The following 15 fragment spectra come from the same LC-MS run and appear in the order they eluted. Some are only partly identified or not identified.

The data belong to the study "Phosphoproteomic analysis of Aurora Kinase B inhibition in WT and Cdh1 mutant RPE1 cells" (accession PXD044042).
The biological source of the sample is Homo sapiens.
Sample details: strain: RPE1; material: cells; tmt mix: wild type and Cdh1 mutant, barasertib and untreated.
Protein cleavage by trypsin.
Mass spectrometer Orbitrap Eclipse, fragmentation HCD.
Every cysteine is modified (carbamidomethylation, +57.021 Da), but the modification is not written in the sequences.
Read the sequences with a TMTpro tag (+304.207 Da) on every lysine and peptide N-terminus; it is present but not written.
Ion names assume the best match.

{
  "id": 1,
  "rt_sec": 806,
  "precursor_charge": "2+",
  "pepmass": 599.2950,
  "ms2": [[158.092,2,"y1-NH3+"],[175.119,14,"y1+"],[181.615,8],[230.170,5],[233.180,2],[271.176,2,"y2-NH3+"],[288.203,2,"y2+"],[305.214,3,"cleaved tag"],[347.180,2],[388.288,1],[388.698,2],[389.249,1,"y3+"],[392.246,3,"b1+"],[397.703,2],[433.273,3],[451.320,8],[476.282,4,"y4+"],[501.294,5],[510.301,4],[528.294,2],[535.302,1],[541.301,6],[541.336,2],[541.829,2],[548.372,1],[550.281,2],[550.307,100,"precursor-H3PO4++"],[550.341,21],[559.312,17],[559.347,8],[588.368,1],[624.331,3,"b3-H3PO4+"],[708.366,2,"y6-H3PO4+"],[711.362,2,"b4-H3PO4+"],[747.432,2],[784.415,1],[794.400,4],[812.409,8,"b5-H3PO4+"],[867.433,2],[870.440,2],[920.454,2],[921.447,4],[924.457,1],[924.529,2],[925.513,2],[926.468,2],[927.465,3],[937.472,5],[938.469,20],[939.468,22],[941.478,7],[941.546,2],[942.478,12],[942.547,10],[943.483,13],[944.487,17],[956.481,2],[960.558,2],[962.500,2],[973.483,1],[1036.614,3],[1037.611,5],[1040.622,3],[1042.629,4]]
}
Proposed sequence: SYS[Phospho]STLR 95%
Chemical formula: C42[13C]7H82N11[15N]2O19P; Intensity explained: 36%; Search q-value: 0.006

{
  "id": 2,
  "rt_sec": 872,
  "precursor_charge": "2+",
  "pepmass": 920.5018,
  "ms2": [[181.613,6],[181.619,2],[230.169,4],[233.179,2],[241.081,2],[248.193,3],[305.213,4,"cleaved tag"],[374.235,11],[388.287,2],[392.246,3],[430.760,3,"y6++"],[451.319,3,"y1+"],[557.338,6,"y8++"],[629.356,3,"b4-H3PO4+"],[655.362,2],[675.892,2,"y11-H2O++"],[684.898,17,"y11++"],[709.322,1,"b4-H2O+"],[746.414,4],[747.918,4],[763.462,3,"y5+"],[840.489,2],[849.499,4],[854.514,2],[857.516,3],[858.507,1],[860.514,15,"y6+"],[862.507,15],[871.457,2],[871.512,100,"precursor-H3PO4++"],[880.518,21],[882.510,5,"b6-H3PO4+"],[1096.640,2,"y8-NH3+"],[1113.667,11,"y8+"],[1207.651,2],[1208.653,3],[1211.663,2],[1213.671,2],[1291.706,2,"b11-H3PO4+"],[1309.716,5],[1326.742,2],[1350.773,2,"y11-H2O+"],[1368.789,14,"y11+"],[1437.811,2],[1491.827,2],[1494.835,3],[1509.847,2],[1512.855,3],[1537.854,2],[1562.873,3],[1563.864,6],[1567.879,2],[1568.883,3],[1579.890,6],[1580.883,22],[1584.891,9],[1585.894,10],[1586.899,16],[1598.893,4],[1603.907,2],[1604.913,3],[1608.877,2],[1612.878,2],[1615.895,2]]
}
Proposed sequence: S[Phospho]PGTPRPPGASK 90%
Chemical formula: C65[13C]14H133N18[15N]4O25P; Intensity explained: 47%; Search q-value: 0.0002

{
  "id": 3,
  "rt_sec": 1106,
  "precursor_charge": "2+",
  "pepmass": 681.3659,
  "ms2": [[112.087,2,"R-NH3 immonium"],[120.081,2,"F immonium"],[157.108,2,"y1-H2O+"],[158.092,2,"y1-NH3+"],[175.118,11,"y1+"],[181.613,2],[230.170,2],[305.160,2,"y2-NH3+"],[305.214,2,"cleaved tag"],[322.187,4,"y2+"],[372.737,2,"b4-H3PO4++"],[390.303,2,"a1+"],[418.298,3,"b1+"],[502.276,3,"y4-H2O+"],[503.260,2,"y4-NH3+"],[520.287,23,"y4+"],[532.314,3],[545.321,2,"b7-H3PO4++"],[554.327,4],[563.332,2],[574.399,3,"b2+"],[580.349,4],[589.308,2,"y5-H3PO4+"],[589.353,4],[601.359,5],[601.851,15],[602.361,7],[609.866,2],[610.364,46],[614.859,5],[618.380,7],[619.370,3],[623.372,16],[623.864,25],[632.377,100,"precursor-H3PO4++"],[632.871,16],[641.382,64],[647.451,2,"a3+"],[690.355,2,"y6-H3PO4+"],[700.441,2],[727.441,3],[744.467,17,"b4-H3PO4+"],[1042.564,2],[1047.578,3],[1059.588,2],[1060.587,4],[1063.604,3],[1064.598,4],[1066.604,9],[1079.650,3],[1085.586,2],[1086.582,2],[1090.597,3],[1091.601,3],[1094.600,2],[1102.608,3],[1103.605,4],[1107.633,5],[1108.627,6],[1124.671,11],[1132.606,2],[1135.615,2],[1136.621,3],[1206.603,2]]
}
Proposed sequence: IRTS[Phospho]PTFR 98%
Chemical formula: C51[13C]7H98N15[15N]2O18P; Intensity explained: 37%

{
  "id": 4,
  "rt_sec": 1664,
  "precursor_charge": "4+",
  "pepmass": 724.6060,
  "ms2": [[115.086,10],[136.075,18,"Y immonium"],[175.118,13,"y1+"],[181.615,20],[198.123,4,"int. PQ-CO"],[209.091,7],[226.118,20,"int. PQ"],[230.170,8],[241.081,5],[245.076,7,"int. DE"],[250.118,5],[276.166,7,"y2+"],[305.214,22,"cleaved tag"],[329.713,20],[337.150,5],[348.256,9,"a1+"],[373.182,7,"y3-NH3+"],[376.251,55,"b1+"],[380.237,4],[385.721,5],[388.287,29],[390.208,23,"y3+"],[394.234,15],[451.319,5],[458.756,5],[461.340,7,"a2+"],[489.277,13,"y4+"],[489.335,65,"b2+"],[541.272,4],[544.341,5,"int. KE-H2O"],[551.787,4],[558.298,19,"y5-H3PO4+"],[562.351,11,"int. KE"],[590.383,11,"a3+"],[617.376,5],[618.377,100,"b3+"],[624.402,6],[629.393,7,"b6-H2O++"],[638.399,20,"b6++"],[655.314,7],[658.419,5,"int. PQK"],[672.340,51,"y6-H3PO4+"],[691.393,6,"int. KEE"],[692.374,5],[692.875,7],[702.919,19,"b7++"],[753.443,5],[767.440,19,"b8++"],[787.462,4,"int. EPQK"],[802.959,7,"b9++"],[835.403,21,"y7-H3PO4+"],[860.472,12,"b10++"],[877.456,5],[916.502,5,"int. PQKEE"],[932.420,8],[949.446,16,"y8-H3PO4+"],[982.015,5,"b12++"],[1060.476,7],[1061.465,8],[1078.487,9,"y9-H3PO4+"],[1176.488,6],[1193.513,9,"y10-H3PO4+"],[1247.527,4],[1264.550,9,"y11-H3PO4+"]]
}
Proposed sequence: AIEPQKEEADENYNS[Phospho]VNTR 99%
Chemical formula: C107[13C]14H194N29[15N]4O46P; Intensity explained: 74%; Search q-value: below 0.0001

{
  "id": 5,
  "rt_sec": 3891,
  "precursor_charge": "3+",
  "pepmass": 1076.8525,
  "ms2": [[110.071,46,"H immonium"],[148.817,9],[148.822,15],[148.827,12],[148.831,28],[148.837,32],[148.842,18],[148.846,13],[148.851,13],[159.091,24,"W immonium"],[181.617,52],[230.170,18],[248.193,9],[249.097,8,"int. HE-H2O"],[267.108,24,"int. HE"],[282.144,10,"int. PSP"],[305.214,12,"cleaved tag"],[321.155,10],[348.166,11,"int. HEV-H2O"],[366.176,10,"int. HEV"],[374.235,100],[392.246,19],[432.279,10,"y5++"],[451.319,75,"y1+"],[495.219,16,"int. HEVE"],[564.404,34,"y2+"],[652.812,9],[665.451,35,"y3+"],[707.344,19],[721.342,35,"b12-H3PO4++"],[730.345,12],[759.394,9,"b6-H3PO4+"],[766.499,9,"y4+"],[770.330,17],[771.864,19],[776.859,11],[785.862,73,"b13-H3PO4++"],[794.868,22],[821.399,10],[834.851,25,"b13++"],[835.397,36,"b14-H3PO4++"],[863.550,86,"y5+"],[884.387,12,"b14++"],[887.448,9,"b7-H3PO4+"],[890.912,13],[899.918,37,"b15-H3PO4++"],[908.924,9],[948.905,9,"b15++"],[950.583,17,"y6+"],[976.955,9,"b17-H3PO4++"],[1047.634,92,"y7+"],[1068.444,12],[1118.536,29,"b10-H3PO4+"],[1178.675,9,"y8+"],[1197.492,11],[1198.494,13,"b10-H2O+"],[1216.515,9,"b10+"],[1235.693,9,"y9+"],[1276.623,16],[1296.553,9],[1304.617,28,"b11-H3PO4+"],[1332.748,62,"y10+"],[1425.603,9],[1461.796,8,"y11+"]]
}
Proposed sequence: S[Phospho]PGSGSQSSGWHEVEPGMPSPTTLK 75%; else SPGSGS[Phospho]QSSGWHEVEPGMPSPTTLK 10%; else SPGS[Phospho]GSQSSGWHEVEPGMPSPTTLK 5%
The doubt is over which residue is modified.

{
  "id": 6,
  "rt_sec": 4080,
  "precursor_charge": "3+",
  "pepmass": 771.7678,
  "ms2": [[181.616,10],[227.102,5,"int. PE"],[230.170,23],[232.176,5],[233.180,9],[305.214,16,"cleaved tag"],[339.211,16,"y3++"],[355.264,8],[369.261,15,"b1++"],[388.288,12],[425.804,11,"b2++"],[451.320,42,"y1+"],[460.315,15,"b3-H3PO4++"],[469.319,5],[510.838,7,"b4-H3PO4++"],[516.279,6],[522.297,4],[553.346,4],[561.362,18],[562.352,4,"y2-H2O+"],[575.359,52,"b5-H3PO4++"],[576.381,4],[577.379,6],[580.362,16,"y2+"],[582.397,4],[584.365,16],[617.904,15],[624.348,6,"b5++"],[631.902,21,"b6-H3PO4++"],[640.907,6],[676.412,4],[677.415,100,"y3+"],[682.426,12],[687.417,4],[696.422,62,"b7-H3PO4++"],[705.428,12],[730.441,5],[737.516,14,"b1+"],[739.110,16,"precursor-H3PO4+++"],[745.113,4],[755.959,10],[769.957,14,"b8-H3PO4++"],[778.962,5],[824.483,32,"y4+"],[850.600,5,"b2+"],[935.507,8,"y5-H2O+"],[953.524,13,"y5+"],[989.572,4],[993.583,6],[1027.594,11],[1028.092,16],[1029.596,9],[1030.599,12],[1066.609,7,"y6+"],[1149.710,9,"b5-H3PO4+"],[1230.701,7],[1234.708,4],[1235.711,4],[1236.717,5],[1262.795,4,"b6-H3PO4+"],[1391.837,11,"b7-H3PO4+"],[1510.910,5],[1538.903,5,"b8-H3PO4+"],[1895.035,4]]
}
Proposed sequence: KIS[Phospho]TEIEFPEK 70%; else KIST[Phospho]EIEFPEK 25%
The doubt is over which residue is modified.

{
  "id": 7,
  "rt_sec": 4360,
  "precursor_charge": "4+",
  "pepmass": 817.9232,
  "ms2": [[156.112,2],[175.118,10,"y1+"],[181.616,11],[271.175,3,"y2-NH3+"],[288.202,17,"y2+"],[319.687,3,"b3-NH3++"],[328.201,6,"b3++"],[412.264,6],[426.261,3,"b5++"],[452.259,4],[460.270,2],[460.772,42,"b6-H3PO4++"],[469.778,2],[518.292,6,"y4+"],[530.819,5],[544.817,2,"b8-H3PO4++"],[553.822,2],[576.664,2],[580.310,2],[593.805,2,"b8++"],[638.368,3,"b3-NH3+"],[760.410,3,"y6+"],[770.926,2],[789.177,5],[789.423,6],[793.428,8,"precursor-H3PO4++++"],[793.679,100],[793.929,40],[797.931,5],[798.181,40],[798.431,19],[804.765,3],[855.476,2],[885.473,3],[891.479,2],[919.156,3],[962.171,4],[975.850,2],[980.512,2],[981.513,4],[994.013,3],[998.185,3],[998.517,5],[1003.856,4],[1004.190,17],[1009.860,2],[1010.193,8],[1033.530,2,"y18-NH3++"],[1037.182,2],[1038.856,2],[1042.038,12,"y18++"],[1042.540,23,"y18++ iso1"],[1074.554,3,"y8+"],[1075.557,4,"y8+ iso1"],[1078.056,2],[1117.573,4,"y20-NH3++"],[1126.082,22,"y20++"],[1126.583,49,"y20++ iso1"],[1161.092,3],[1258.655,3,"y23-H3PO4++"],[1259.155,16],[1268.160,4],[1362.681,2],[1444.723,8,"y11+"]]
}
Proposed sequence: GHRPVS[Phospho]PAPGASGLRPCLWQLETELR 90%
Chemical formula: C134[13C]7H228N41[15N]2O42PS; Intensity explained: 40%; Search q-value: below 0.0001

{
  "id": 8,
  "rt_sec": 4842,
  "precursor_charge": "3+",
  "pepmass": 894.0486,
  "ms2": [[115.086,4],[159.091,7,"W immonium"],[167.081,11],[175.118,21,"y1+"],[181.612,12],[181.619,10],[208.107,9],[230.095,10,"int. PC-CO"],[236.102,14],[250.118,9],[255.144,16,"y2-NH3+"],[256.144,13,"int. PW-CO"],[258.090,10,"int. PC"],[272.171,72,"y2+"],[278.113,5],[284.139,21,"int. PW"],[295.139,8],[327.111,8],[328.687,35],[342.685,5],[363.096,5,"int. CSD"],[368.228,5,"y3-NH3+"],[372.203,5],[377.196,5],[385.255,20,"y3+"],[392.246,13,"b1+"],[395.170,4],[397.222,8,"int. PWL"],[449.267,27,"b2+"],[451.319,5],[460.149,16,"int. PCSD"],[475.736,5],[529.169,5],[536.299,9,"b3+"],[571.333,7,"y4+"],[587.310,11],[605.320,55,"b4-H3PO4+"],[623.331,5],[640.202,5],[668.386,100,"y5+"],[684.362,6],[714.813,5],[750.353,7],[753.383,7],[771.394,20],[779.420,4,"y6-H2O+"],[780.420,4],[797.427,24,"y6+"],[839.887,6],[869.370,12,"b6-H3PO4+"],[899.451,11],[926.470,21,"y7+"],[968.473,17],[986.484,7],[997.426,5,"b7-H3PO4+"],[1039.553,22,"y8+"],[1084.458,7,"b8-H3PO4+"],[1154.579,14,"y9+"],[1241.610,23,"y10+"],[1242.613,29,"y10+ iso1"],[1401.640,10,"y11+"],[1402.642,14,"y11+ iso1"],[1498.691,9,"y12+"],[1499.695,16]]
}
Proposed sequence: SGSS[Phospho]PS[Phospho]QSPCSDLEEPWLPR 50%; else SGSS[Phospho]PSQS[Phospho]PCSDLEEPWLPR 30%; else SGSSPS[Phospho]QS[Phospho]PCSDLEEPWLPR 20%
The doubt is over which residue is modified.

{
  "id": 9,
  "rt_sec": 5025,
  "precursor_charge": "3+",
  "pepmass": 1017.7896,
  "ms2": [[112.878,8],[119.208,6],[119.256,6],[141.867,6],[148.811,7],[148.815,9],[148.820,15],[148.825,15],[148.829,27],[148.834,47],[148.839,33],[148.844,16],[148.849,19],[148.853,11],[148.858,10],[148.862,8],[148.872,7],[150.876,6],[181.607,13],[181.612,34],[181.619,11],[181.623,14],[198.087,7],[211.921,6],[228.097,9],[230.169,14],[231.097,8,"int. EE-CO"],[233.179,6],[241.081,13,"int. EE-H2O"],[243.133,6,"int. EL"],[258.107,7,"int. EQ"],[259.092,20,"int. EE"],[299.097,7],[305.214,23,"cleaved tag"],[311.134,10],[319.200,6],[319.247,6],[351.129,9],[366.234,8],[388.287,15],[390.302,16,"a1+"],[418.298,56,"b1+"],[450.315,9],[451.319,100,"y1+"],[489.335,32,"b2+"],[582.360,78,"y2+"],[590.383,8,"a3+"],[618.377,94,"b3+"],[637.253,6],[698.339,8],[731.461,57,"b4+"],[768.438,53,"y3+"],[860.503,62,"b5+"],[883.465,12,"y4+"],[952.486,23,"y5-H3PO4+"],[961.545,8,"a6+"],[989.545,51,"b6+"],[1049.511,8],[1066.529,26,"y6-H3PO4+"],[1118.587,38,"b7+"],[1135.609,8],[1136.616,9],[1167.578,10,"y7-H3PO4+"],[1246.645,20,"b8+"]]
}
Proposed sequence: IAELEEEQSQGS[Phospho]TTNS[Phospho]DWMK 45%; else IAELEEEQS[Phospho]QGSTTNS[Phospho]DWMK 30%; else IAELEEEQSQGST[Phospho]TNS[Phospho]DWMK 20%
The doubt is over which residue is modified.

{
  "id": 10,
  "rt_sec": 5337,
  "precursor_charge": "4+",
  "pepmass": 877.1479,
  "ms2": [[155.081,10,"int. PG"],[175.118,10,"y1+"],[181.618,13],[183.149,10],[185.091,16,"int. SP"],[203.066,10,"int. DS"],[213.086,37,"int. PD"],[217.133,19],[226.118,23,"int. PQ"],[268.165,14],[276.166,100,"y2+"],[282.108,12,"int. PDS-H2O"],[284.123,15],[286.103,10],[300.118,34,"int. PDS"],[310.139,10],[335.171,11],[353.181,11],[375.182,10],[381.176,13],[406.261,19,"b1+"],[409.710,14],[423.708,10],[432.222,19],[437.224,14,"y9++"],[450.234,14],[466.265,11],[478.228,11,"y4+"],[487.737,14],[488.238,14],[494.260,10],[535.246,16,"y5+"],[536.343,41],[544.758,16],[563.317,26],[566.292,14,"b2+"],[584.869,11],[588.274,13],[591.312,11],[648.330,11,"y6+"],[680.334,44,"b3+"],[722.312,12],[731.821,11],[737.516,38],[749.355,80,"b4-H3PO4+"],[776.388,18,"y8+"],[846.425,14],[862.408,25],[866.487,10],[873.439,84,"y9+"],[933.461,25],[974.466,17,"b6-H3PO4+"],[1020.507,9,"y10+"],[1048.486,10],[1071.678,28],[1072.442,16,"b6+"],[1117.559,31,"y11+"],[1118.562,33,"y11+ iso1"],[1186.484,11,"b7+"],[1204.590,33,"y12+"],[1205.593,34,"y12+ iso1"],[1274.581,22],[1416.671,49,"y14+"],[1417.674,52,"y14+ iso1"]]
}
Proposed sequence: TCNS[Phospho]PQNSTDSVSDIVPDSPFPGALGSDTR 99%
Chemical formula: C136[13C]7H227N38[15N]2O58PS; Intensity explained: 60%; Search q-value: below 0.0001

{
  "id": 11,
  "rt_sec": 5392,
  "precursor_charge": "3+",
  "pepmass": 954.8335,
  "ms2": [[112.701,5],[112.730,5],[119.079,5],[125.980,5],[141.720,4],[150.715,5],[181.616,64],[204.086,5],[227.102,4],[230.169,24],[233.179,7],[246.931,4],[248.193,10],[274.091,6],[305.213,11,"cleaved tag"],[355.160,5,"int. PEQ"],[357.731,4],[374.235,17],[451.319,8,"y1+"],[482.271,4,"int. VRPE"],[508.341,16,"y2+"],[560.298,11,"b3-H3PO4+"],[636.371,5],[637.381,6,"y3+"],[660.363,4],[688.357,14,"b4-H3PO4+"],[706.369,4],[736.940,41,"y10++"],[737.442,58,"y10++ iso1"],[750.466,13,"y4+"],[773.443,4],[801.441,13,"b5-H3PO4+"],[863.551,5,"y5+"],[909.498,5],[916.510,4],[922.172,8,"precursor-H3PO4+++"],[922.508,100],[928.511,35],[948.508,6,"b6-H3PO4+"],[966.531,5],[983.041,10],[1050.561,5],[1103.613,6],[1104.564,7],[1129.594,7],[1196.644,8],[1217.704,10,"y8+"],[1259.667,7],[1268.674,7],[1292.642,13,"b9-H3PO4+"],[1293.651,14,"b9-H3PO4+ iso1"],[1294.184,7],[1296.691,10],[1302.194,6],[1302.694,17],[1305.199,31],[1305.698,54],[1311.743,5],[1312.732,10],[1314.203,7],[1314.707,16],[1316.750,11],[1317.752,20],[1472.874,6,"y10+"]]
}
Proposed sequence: S[Phospho]GEQIFTQDVRPEQLLEGK 99%
Chemical formula: C110[13C]14H203N28[15N]4O42P; Intensity explained: 30%

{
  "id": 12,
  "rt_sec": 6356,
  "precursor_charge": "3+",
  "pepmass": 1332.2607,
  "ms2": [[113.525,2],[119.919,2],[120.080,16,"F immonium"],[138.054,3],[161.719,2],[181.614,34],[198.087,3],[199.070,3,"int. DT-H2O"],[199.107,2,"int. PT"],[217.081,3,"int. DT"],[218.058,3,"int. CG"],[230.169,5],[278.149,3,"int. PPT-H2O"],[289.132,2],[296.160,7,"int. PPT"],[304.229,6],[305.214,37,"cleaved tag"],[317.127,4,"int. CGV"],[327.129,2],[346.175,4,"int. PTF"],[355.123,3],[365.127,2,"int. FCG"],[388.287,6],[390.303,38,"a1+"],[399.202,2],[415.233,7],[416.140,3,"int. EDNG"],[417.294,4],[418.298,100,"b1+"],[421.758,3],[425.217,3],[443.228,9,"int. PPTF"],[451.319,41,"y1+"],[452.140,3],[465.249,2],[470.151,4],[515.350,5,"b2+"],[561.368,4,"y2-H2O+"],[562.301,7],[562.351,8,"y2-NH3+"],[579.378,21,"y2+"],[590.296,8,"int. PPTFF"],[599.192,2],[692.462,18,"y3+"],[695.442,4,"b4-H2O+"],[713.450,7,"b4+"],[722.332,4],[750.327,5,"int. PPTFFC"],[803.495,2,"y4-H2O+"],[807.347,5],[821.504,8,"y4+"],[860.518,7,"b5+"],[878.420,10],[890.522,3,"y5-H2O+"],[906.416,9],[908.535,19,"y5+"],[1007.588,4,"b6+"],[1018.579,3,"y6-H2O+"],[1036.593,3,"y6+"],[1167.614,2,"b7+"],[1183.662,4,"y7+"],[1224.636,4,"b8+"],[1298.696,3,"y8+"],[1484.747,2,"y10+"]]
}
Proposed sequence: LPPTFFCGVCS[Phospho]DTDEDNGNGEDFQSELQK 60%; else LPPTFFCGVCSDT[Phospho]DEDNGNGEDFQSELQK 35%
The doubt is over which residue is modified.

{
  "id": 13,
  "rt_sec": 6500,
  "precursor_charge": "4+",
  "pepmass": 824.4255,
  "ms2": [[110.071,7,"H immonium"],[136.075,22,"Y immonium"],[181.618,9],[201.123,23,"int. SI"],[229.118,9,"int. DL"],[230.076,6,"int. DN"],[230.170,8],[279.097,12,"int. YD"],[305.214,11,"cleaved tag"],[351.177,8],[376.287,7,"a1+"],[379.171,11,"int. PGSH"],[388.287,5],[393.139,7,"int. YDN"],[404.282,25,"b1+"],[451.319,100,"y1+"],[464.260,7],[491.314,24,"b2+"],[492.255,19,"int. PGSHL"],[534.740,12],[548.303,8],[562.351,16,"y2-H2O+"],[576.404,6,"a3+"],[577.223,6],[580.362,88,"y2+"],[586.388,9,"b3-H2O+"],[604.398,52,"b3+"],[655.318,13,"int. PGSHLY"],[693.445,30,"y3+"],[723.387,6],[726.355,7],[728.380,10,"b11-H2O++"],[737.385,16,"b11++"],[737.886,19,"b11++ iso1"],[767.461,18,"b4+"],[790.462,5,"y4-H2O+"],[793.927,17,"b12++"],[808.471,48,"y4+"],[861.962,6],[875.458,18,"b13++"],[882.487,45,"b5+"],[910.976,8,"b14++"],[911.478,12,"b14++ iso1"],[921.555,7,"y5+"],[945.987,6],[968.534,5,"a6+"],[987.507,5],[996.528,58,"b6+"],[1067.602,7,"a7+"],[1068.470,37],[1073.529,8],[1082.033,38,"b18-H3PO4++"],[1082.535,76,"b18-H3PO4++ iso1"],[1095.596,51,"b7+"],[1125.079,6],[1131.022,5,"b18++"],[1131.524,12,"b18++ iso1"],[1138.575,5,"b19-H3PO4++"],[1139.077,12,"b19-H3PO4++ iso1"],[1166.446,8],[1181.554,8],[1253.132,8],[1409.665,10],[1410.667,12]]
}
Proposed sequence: VSIYDNVPGSHLYAS[Phospho]TGDLLDLEK 55%; else VSIYDNVPGSHLYAST[Phospho]GDLLDLEK 40%
The doubt is over which residue is modified.

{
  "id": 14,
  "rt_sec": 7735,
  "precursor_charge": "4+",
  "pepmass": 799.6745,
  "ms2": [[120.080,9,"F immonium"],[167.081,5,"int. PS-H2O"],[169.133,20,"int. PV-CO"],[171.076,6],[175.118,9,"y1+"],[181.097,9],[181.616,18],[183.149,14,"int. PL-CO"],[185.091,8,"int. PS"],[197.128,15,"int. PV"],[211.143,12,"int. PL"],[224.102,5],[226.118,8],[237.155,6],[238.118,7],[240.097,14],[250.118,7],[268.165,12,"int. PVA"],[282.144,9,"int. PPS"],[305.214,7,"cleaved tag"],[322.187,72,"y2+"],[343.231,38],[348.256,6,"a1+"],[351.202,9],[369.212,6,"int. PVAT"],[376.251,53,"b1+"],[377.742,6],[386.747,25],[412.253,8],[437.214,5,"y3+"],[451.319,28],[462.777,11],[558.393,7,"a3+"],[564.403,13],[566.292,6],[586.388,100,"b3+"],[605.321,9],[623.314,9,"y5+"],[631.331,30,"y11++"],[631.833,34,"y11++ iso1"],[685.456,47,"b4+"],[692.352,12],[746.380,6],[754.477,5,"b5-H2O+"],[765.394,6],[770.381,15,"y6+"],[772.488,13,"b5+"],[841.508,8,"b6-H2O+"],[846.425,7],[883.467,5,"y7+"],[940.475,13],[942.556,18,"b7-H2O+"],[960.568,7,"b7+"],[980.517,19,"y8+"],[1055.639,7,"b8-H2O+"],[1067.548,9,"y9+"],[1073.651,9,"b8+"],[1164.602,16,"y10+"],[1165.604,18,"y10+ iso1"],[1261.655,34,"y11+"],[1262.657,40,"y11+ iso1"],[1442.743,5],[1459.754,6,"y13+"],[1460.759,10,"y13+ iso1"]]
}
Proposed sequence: APLVSSTLPVATQS[Phospho]PTPPSPLFSVDFR 80%; else APLVSSTLPVAT[Phospho]QSPTPPSPLFSVDFR 15%
The doubt is over which residue is modified.

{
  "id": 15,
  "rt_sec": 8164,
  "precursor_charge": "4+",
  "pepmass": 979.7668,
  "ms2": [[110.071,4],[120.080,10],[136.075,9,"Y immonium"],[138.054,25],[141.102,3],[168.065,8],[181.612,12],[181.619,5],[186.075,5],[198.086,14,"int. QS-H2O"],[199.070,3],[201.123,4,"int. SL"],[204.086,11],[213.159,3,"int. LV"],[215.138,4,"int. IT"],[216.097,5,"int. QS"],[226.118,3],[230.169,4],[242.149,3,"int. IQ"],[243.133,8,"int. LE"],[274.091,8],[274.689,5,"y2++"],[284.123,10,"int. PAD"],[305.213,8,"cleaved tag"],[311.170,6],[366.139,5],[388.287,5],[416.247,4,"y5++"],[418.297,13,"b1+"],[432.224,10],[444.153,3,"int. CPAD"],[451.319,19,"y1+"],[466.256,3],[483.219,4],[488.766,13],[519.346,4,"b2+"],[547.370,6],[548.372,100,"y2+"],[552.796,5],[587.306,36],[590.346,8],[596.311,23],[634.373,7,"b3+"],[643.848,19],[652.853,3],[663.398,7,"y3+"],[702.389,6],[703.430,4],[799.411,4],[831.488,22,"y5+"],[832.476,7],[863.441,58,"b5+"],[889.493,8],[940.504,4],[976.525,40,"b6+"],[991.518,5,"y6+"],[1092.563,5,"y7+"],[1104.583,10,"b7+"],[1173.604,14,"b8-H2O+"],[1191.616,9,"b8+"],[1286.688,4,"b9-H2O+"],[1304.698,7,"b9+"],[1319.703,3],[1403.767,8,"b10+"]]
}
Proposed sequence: ITDNDIQSLVLEIEGTNVSTTYITCPADPK 99%
Chemical formula: C158[13C]14H281N37[15N]4O59S; Intensity explained: 59%; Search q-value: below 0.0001